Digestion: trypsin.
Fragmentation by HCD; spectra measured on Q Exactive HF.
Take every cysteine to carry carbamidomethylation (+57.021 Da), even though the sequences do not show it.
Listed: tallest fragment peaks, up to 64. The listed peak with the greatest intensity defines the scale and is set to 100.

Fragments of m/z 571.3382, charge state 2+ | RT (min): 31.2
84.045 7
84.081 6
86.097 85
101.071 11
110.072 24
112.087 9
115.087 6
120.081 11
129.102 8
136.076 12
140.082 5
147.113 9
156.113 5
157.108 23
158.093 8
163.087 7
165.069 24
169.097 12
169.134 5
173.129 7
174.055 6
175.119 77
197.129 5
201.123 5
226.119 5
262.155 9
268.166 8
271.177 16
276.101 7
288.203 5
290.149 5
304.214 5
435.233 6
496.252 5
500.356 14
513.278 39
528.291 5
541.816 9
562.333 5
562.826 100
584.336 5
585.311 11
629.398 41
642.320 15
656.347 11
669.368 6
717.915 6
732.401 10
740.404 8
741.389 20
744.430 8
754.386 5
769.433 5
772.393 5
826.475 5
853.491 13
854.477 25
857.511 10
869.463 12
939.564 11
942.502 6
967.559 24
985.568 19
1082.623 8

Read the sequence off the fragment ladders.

The precursor sits at m/z 571.3382 with charge 2+, so the neutral mass is 1140.662 Da.

For the y series, read from the C-terminus and start from water plus a proton (19.018):
y1 175.119: +156.101 = R
y2 288.203: +113.084 = L/I
y4 500.356: +212.153 = possibly L/I + V (order not shown)
y5 629.398: +129.042 = E
y6 744.430: +115.032 = D
y7 857.511: +113.081 = L/I
y8 985.568: +128.057 = Q
Delta (MH+ - last y): 156.10 = R

b ions read from the N-terminal end; the starting point is a proton (1.007):
b? 513.278: +512.271 = a gap, not read here
b? 642.320: +129.042 = E
b? 741.389: +99.069 = V
b? 854.477: +113.088 = L/I
b? 967.559: +113.082 = L/I
The whole peptide (MH+ - H2O) lies 156.10 above the last b ion, matching R

matched_peptide = RQLDEVILR; calculated_mass = 1140.662 Da. Caveat: nothing in these steps tells L from I.

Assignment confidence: confident
Peak annotations:
84.05 imm. E-18
86.10 imm. L/I
101.07 imm. Q
112.09 imm. R-17
157.11 y1-18
158.09 y1-17
175.12 y1
271.18 y2-17
288.20 y2
496.25 b4-17
500.36 y4
513.28 b4
562.33 precursor-18^2+
562.83 precursor-17^2+
629.40 y5
642.32 b5
741.39 b6
744.43 y6
826.48 a7
854.48 b7
857.51 y7
939.56 a8
967.56 b8
985.57 y8